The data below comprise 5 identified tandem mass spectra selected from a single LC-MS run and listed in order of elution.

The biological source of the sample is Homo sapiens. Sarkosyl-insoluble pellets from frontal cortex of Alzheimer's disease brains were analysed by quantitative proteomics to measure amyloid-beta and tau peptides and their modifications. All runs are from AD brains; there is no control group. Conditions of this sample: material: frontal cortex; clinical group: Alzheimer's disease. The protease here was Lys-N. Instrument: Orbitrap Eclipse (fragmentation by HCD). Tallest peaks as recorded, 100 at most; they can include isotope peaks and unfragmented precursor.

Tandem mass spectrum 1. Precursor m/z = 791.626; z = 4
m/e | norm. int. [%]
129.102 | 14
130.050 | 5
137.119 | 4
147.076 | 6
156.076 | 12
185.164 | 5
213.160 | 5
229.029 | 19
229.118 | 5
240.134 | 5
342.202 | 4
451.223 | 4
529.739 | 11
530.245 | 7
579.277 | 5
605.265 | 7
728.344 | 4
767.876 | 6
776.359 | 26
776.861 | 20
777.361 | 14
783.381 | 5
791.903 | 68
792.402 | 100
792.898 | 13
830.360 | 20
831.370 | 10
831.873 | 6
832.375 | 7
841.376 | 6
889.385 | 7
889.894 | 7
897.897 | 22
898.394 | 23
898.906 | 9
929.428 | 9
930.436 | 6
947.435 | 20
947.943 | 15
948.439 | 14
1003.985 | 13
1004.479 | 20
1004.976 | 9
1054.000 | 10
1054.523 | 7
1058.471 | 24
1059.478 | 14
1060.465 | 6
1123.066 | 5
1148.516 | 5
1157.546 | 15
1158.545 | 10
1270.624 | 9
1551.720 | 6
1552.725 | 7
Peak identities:
y13^2+ 776.359
b11 1058.471
y15^2+ iso1 898.394
y15^2+ 897.897
y17^2+ iso1 1004.479
y13^2+ iso1 776.861
b9 830.360
y16^2+ 947.435
y16^2+ iso1 947.943
b12 1157.546
b11 iso1 1059.478
y13^2+ iso2 777.361
y16^2+ iso2 948.439
y17^2+ 1003.985
y1 156.076
b11^2+ 529.739
b9 iso1 831.370
b12 iso1 1158.545
y17^2+ iso2 1004.976
b13 1270.624
b10 929.428
y15-17^2+ 889.385
y5 605.265
y13 iso1 1552.725
b9 iso2 832.375
y15-17^2+ iso1 889.894
b11^2+ iso1 530.245
y13 1551.720
b10 iso1 930.436
VL internal 213.160
VL-28 internal 185.164
VE internal 229.118
b12^2+ 579.277
EVL internal 342.202
Likeliest peptide: KNETGGGEGVEVLVNEPYEKDGEKGQYTH 0.90
Intensity explained: 57% | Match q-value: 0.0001 | Source protein: Phosphatidylinositol transfer protein alpha isoform (PITPNA, Q00169) | Position in protein: 31-59 | Species: Homo sapiens

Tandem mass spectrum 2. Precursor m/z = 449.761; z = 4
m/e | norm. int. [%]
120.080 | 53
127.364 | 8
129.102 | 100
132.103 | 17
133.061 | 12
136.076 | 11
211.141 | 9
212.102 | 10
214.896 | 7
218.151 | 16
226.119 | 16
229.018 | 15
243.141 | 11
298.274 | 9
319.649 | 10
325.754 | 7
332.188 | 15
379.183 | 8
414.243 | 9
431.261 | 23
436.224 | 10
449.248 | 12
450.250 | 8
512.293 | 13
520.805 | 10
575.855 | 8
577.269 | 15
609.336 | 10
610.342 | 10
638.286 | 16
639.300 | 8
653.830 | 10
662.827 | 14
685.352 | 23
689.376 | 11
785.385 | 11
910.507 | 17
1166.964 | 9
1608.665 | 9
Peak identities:
y4 431.261
b8 910.507
b2-17 226.119
y2 218.151
y3 332.188
b9^2+ 512.293
b2 243.141
y4-17 414.243
Likeliest peptide: KNVKDPVEIQTLVNKA 0.90
Intensity explained: 20% | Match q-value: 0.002 | Source protein: LYR motif-containing protein 4 (LYRM4, Q9HD34) | Position in protein: 44-59 | Species: Homo sapiens

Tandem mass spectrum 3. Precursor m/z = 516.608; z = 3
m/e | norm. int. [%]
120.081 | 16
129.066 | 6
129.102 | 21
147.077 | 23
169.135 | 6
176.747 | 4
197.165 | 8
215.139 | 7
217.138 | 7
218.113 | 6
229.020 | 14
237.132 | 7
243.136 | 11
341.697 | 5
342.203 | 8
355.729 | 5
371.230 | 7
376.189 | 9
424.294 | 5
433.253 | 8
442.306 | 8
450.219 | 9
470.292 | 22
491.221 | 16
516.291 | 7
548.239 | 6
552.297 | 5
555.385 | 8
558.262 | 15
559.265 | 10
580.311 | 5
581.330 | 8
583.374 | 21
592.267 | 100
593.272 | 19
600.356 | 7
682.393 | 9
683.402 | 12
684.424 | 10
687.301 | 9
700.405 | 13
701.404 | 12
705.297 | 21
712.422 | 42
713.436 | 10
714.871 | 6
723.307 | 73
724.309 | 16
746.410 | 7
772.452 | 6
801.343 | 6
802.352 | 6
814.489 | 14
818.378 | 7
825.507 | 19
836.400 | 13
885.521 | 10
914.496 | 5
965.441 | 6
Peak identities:
y6 592.267
y7 723.307
b6 712.422
b4 470.292
b5 583.374
y7-18 705.297
y6 iso1 593.272
b7 825.507
y5 491.221
y7 iso1 724.309
y8 836.400
a6 684.424
y4 376.189
IEV internal 342.203
a5 555.385
b3 371.230
y8-18 818.378
y9 965.441
Likeliest peptide: KIEVIEIMTDRGSG 0.99
Intensity explained: 53% | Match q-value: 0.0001

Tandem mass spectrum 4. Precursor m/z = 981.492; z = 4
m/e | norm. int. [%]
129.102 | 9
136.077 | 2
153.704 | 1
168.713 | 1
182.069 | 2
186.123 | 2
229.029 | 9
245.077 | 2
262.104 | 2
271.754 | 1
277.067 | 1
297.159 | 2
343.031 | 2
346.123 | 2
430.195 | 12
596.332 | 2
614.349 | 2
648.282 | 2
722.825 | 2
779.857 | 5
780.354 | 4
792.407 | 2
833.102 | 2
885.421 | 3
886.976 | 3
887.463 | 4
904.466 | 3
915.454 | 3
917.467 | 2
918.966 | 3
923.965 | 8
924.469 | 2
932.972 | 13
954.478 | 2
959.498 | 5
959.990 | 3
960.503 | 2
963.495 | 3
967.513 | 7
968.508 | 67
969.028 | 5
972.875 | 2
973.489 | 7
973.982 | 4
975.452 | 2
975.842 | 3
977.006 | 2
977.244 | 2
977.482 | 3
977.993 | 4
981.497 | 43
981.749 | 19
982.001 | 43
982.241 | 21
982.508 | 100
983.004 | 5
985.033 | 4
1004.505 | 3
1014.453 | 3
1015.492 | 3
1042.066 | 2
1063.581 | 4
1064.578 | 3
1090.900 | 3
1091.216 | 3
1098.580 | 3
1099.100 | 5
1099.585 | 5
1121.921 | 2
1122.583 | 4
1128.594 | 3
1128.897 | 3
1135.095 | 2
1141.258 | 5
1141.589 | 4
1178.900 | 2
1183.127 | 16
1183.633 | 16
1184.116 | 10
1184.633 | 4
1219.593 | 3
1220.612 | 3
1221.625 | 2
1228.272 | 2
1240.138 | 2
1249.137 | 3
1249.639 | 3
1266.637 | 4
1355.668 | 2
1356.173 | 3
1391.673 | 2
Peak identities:
y22^2+ 1183.127
y22^2+ iso1 1183.633
y20^2+ 1099.100
b14^2+ 779.857
b14^2+ iso1 780.354
y24-18^2+ 1266.637
y19^2+ 1063.581
y25^2+ iso1 1356.173
b8 885.421
b9 1014.453
y25^2+ 1355.668
y31^3+ 1121.921
precursor-18^4+ 977.006
y23^2+ 1240.138
precursor-17^4+ 977.244
b13^2+ 722.825
y6 648.282
y2-18 186.123
Likeliest peptide: KDC[Carbamidomethyl]VGPEVEKAC[Carbamidomethyl]ANPAAGSVILLENLRFHVEEEGKG 0.90
Intensity explained: 13% | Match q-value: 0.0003 | Source protein: Phosphoglycerate kinase 1 (PGK1, P00558) | Position in protein: 97-132 | Species: Homo sapiens

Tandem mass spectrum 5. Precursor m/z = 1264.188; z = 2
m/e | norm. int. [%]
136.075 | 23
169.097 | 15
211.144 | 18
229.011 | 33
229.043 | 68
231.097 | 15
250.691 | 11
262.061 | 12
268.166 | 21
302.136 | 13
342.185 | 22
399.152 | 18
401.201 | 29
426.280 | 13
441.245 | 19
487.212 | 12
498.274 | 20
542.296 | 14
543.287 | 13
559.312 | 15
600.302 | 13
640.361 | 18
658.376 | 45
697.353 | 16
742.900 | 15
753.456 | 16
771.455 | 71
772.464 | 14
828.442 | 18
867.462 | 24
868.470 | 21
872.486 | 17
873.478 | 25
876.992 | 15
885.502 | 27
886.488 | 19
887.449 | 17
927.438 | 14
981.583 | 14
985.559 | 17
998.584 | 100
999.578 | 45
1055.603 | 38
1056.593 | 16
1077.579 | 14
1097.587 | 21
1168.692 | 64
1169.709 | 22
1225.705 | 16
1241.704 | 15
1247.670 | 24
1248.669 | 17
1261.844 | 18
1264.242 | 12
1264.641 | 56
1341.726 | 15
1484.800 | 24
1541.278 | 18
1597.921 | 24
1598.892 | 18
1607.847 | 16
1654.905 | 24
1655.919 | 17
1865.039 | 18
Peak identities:
b9 998.584
b7 771.455
b11 1168.692
b6 658.376
b9 iso1 999.578
b10 1055.603
VTEA internal 401.201
b8 885.502
y8 873.478
b17 1654.905
b18-18^2+ 867.462
b15 1484.800
PLM internal 342.185
LGP internal 268.166
b19 1865.039
b6-18 640.361
PL internal 211.144
b17 iso1 1655.919
b12 1225.705
b7-18 753.456
b5 559.312
b15^2+ 742.900
TE internal 231.097
b7 iso1 772.464
PLMVT internal 542.296
TEA internal 302.136
Likeliest peptide: KTITDVINIGIGGSDLGPLMVTEAL 0.90
Intensity explained: 50% | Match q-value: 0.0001 | Source protein: Glucose-6-phosphate isomerase (GPI, P06744) | Position in protein: 147-171 | Species: Homo sapiens